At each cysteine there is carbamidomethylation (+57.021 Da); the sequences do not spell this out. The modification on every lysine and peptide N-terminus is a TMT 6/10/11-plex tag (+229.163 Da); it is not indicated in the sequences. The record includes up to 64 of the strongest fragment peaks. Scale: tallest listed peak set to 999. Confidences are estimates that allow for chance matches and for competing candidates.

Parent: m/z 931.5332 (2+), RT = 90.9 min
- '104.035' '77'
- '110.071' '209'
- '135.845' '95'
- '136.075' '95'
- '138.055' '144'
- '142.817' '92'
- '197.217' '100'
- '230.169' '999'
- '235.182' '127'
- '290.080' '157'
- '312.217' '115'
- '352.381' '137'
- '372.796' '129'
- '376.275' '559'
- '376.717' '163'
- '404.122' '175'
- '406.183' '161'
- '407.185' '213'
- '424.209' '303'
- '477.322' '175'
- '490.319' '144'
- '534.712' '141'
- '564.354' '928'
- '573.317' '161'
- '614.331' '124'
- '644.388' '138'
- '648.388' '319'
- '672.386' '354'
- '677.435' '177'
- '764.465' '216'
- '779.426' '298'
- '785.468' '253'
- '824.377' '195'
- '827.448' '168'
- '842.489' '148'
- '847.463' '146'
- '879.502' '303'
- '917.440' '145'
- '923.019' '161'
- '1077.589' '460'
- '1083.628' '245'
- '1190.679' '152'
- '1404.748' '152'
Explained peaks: 230.17 [tag ion] | 376.28 [y1] | 490.32 [y2] | 573.32 [b4] | 644.39 [a5] | 648.39 [y4] | 672.39 [b5] | 779.43 [y5] | 785.47 [b6] | 842.49 [b7] | 923.02 [parent-NH3 2+] | 1077.59 [y8] | 1083.63 [b9] | 1190.68 [y9]
Candidate peptides:
#1 AGQSVIGLQMGTNK (0.99)
Chemical formula: C74[13C]8H142N20[15N]2O24S
Calculated mass: 1861.0497 Da
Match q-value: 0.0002
Protein: Calponin (CNN3, A0ABI7Y7Y3)
Residues: 222-235
Measured neutral mass: 1861.052 Da
Residues whose order the peaks leave open: A1-S4, L8-Q9, G11-T12

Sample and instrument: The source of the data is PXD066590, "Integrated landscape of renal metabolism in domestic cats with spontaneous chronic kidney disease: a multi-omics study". Species: Felis catus. Experimental condition: material: kidney cortex. The digesting enzyme was trypsin. MS used: Orbitrap Fusion Lumos.